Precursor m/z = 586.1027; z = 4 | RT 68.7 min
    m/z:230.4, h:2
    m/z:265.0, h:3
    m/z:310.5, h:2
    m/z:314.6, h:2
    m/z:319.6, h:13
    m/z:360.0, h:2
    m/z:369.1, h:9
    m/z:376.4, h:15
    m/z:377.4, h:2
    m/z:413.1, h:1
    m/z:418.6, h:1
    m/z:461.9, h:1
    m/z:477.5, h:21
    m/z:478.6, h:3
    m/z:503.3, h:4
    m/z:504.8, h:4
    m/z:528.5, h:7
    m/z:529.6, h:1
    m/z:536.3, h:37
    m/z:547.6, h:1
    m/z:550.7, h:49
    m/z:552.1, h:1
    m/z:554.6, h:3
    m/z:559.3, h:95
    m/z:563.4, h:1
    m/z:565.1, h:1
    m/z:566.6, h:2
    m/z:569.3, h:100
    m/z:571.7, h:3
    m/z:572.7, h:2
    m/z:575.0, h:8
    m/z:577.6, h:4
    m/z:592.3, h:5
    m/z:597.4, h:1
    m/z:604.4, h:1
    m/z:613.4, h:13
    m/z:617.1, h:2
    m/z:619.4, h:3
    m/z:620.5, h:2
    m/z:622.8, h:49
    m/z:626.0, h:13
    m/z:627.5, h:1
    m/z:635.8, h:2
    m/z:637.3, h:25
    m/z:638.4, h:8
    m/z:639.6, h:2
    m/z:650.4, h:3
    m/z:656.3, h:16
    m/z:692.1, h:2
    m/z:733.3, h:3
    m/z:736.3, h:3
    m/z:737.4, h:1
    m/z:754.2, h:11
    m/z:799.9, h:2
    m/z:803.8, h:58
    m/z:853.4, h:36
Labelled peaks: 319.6 is y3++, 369.1 is y4++, 376.4 is y1, 377.4 is y1 isotope, 477.5 is y2, 478.6 is y2 isotope, 536.3 is b10+++, 559.3 is a1, 569.3 is b11+++, 619.4 is y3-H2O, 622.8 is b12+++, 637.3 is y3, 638.4 is y3 isotope, 656.3 is b13+++, 736.3 is y4, 737.4 is y4 isotope, 754.2 is b9++, 799.9 is y12++, 803.8 is b10++, 853.4 is b11++
Candidate peptides:
1) (tmt)-K(tmt)RPLETPPEVVC(cam)TK(tmt) (0.99)
Modified residues: a TMT 6/10/11-plex tag on the N-terminus, a TMT 6/10/11-plex tag on K1, carbamidomethylation on C12 and a TMT 6/10/11-plex tag on K14; Chemical formula: C96[13C]12H184N23[15N]3O28S; Calculated monoisotopic mass: 2340.3808 Da; Mass error: +0.4 ppm; Explained intensity: 76%; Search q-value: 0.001; Source protein: RNA-binding protein Nova-2 (NOVA2, Q9UNW9); Order taken from the database: K1-R2, P3-E9

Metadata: Sample species: Homo sapiens. Recorded for this sample: run type: fraction series; material: hiPSC-derived pancreatic endocrine cells and adult pancreatic islets (mixed in TMT pool); extract: basic pH reversed-phase peptide fraction. Protease: trypsin. Acquisition: CID on Orbitrap Fusion. Expect fragment mass errors of up to 0.5 m/z.